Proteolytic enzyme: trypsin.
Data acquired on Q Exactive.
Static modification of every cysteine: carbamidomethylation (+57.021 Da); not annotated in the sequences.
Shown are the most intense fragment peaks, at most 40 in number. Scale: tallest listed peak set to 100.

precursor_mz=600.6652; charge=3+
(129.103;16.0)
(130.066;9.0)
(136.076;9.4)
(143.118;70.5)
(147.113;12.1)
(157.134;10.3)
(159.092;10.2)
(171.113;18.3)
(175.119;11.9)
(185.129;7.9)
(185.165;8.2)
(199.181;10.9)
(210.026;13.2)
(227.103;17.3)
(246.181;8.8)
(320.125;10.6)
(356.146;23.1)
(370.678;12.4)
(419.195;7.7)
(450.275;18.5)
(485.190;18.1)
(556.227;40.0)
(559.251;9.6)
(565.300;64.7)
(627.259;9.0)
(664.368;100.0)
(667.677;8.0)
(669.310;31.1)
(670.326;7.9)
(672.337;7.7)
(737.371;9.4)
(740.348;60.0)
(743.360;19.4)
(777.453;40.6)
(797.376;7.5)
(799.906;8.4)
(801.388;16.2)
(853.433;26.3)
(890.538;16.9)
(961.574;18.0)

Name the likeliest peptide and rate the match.
GIPEEEAIALIVN[+0.9840]GFVK, probability 0.99

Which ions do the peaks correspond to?
ion	m/z
y6	664.37
a2	143.12
y5	565.30
y7	777.45
int(PEEEA)	556.23
int(PEEEAI)	669.31
int(PEE)	356.15
y4	450.28
b2	171.11
int(PEEE)	485.19
y9	961.57
int(PE)	227.10
y8	890.54
y1-H2O	129.10
y1	147.11
int(N[+0.9840]GF)	320.13
int(AI-CO)	157.13
y2	246.18
int(AI)	185.13
int(VN[+0.9840]GF)	419.20

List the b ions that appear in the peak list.
b2.

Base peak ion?
That peak, m/z 664.368, is y6: the last 6 residues (VNGFVK), charge 1+.

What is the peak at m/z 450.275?
The identity of the m/z 450.275 peak is y4: the last 4 residues (GFVK), charge 1+.

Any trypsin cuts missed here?
Count: 0.